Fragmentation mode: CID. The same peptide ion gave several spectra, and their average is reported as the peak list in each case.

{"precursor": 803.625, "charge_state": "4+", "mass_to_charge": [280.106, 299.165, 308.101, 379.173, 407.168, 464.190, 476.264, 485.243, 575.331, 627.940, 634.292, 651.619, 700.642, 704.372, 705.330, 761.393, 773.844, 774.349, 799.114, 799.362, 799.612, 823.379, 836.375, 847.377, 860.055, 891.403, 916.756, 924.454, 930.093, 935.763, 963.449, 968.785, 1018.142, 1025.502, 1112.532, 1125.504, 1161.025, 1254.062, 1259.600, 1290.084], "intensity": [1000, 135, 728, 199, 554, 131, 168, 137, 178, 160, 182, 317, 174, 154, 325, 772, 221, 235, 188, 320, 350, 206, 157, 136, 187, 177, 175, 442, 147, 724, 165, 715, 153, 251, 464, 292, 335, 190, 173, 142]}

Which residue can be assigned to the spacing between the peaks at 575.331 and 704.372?
A residue mass of 129.043, that of glutamate (E), matches the observed gap of 129.041.

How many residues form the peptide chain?
Length: 29 residues.

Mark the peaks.
y4 (476.26), y5 (575.33), y6 (704.37), y7 (761.39), y8 (924.45), y9 (1025.50), y10 (1112.53), y11 (1259.60), y20^2 (1125.50), y21^2 (1161.03), y21^3 (774.35), y22^2 (1254.06), y22^3 (836.38), y23^3 (860.06), y25^3 (916.76), y26^3 (935.76), y27^3 (968.79), b2 (308.10), b3 (407.17), b4 (464.19), b6 (634.29), b7 (705.33), b8 (891.40), b17^3 (627.94), b18^3 (651.62), b19^3 (700.64), a2 (280.11), a3 (379.17), p-H2O^4 (799.11), p-NH3^4 (799.36), GGLA internal (299.17), p-NH3^4+i (799.61)

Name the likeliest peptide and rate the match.
C(+57.02)FVGGLAWATDDHSLHNAFSTYGEVLESK
Confidence: 0.99
Not ruled out: none

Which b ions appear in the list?
b2, b3, b4, b6, b7, b8, b17, b18 and b19.

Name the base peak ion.
The m/z 280.106 peak is a2, meaning the first 2 residues (CF), charge 1+, minus CO.